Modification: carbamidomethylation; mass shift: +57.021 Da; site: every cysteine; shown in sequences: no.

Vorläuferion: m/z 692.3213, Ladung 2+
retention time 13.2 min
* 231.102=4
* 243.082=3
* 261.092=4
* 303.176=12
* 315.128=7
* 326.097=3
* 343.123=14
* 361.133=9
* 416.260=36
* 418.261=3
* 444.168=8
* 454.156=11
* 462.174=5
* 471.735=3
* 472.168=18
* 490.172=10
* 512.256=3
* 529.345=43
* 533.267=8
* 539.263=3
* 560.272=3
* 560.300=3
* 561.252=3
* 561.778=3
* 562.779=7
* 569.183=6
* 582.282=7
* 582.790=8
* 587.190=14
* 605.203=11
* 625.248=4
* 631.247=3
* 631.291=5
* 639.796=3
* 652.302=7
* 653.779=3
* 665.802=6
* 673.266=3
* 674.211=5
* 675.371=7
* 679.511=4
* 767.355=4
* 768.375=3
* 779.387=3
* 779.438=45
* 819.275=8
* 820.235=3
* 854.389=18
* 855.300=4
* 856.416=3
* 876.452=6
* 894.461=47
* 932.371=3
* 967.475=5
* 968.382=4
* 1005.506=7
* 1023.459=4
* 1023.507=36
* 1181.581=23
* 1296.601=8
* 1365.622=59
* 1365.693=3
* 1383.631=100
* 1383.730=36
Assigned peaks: y2 (303.176); b4-H2O (343.123); b4 (361.133); y3 (416.260); b5-H2O (472.168); b5 (490.172); y8^2 (512.256); y4 (529.345); y9^2 (562.779); y10-H2O^2 (582.282); b6-H2O (587.190); b6 (605.203); y11-H2O^2 (639.796); y5-NH3 (675.371); y6 (779.438); b8 (855.300); y7-H2O (876.452); y7 (894.461); b9 (968.382); y8-H2O (1005.506); y8 (1023.507); y10 (1181.581); y11 (1296.601); precursor (1383.631)
Sequence: SDGTEDSYILQR
Match confidence: 99%
Chemical formula: C57H90N16O24 | Theoretical neutral mass: 1382.6314 Da | Cleavages seen: 9 of 11 | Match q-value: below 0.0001 | Measured neutral mass: 1382.628 Da | Stretches of unproven order: S7-Y8, Q11-R12

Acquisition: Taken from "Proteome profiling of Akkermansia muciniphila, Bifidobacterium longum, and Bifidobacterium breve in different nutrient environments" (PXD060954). Derived from Akkermansia muciniphila ATCC BAA-835. Sample conditions: strain: ATCC BAA-835; treatment: monoculture; medium: BHI base medium; material: cell pellet; time: 24 h. enzyme=trypsin. Acquisition was done on timsTOF Pro.